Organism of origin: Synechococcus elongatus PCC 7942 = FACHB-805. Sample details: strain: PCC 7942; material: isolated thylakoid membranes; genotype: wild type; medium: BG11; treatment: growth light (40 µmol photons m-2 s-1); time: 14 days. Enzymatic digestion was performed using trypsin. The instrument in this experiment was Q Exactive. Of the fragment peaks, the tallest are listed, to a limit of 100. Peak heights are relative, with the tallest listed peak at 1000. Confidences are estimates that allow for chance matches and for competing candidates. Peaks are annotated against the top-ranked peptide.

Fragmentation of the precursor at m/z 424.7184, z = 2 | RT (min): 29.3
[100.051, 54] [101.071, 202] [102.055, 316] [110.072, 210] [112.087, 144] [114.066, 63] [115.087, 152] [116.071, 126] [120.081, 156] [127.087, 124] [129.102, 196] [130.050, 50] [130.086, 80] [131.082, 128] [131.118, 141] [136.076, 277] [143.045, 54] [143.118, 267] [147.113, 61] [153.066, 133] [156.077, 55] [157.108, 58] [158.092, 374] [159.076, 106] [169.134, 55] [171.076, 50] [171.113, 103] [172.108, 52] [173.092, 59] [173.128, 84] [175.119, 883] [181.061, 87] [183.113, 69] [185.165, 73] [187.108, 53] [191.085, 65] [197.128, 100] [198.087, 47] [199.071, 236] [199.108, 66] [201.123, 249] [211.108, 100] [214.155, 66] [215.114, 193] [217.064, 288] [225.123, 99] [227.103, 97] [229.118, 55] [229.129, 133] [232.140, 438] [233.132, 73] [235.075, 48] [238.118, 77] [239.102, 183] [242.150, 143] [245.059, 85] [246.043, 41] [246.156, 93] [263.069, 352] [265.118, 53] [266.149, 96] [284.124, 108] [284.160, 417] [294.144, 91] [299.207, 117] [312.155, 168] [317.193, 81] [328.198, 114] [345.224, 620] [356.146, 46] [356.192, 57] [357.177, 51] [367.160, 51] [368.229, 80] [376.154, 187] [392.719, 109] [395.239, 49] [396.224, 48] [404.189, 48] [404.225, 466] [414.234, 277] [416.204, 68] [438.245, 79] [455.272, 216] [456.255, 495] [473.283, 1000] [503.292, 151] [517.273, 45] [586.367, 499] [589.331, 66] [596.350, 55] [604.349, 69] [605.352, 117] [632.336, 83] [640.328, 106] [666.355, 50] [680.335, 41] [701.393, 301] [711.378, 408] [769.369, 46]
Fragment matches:
101.071: imm(Q)
112.087: imm(R-NH3)
157.108: y1-H2O
158.092: y1-NH3
175.119: y1
199.071: b2-CH4SO
215.114: y2-NH3
232.140: y2
235.075: a2
245.059: b2-H2O
263.069: b2
312.155: b3-CH4SO
328.198: y3-NH3
345.224: y3
357.177: int(DIQ)
376.154: b3
392.719: parent-CH4SO 2+
416.204: parent-NH3 2+
455.272: y4-H2O
456.255: y4-NH3
473.283: y4
586.367: y5
701.393: y6
Sequence: M[Oxidation]DIQLGR
Confidence in the match: firm, 99%
Calculated monoisotopic mass: 847.4222 Da
Precursor error: +0.1 ppm
Explained intensity: 44%
Bonds covered: 6 of 6
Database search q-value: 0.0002
Residues the ladder does not order: none